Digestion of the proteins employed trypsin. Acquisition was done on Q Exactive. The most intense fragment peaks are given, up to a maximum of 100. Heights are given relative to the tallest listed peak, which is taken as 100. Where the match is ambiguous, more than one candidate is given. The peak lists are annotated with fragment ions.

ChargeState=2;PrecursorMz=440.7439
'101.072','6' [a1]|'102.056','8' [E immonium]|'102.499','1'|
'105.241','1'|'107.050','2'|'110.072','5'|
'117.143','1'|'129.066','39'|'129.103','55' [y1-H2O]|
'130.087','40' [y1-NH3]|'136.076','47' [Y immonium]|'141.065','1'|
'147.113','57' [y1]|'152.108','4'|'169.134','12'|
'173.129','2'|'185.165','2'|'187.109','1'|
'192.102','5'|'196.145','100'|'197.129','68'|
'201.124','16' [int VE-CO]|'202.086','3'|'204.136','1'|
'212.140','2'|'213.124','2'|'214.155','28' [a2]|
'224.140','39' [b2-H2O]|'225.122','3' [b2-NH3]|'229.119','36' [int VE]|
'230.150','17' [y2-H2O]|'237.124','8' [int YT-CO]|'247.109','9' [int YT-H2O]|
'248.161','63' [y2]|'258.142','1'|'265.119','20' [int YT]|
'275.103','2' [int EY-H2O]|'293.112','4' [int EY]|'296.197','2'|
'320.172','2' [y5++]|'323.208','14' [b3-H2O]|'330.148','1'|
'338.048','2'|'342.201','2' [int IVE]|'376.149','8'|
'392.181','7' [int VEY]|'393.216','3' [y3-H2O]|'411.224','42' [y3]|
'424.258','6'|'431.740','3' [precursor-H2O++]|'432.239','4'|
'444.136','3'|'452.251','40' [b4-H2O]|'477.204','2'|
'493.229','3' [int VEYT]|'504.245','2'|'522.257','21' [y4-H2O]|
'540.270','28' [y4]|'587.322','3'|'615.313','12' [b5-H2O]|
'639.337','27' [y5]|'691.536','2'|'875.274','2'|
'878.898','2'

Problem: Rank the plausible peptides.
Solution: QIVEYTK
Match confidence: 99%

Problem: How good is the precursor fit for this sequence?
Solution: Error +3.5 ppm vs. calculated m/z 440.7424.

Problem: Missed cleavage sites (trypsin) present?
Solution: The peptide contains none.

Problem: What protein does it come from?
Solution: Flagellin (HMPREF9195_00385, A0AA87NND2, Treponema medium), residues 252 to 258.